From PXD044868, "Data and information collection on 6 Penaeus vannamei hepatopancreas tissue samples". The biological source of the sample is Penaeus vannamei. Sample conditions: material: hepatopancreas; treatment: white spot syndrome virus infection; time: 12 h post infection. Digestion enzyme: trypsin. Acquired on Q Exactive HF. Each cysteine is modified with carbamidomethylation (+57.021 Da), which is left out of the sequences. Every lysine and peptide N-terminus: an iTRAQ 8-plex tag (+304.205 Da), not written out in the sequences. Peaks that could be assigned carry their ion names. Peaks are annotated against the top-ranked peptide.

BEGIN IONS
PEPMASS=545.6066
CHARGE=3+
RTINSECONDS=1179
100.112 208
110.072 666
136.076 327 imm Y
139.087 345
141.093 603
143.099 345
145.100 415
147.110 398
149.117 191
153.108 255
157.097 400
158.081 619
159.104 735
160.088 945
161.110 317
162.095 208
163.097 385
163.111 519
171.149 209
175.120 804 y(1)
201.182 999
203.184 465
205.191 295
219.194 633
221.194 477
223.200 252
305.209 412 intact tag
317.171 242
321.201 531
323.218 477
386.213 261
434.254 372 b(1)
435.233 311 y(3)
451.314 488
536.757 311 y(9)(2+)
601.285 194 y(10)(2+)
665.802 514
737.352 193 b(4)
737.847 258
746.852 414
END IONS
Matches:
1. EESSSGYRPYR (prob. 75%)
2. anything else (prob. 25%)